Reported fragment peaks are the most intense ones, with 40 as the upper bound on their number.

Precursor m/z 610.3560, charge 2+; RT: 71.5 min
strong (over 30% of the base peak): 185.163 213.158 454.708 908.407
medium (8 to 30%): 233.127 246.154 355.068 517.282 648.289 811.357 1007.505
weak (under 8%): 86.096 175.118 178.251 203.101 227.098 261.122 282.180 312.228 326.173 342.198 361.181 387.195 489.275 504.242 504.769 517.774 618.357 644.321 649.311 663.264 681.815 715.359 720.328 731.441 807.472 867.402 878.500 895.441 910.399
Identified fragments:
* 86.096 = L/I immonium
* 175.118 = y1
* 185.163 = a2
* 213.158 = b2
* 342.198 = b3
* 489.275 = b4
* 731.441 = y6
* 878.500 = y7
Best match: VLEFQTLTLR (prob. 50%) or other (prob. 50%)
Neutral mass: 1218.697 Da

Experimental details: The sample: organism: Saccharomyces cerevisiae. The protein sample was treated with trypsin for digestion. Fragmentation was carried out by HCD.